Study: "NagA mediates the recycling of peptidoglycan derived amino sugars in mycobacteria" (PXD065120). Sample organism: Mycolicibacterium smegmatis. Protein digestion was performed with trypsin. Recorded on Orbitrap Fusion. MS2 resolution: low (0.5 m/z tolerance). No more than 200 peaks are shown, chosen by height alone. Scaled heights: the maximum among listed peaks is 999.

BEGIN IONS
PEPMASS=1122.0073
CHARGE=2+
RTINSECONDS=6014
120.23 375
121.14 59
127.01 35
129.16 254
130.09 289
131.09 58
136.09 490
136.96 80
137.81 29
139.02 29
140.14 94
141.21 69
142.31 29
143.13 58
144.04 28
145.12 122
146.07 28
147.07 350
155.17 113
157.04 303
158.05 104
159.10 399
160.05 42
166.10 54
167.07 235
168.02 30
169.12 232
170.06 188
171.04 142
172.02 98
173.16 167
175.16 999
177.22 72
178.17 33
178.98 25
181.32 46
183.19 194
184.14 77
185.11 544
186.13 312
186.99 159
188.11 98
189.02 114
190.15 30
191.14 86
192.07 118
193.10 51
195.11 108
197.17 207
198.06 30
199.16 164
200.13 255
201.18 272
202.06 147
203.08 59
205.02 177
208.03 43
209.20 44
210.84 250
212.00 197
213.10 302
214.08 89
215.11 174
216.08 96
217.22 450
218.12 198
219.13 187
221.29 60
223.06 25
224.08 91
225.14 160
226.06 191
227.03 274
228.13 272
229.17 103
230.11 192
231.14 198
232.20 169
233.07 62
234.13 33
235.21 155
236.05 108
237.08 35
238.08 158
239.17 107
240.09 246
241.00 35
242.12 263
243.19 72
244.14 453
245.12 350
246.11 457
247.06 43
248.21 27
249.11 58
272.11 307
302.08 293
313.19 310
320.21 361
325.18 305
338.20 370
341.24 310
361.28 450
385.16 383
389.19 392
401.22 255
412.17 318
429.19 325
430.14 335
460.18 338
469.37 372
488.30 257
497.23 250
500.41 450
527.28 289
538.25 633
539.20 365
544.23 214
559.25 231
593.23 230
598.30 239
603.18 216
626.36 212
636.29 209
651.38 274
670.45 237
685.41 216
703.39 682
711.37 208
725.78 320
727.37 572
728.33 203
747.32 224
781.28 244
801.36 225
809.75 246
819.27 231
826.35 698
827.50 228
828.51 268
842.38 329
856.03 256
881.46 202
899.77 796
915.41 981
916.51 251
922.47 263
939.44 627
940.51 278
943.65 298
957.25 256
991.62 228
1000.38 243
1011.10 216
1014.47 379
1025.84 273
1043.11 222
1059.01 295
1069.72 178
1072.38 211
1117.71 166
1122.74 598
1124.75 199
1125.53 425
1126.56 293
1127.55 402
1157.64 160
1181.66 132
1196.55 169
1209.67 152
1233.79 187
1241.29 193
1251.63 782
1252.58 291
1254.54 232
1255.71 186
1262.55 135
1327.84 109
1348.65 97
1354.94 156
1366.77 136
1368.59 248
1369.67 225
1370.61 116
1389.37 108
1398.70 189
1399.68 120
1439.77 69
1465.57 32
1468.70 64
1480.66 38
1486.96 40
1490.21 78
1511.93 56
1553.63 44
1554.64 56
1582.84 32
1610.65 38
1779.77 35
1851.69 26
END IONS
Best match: SSSPSPFGQNEWLVEEMYR
Conf.: very high
Calculated monoisotopic mass: 2242.0001 Da
Matched intensity: 25%
Cleavages seen: 13 of 18
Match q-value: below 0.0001
From protein: Multifunctional 2-oxoglutarate metabolism enzyme (kgd, A0R2B1)
Observed mass: 2242.000 Da
Matched peaks: 120.23 [imm(F)], 136.09 [imm(Y)], 147.07 [a2], 157.04 [b2-H2O or y1-H2O], 159.10 [imm(W)], 175.16 [y1 or b2], 244.14 [b3-H2O], 320.21 [y2-H2O], 338.20 [y2], 341.24 [b4-H2O], 469.37 [y3], 598.30 [y4], 727.37 [y5], 728.33 [y5 M+1], 747.32 [b8], 826.35 [y6], 827.50 [y6 M+1], 899.77 [y14++], 922.47 [y7-NH3], 939.44 [y7], 940.51 [y7 M+1], 991.62 [y16++], 1125.53 [y8], 1126.56 [y8 M+1], 1254.54 [y9], 1255.71 [y9 M+1], 1368.59 [y10], 1369.67 [y10 M+1], 1553.63 [y12], 1779.77 [y14-H2O]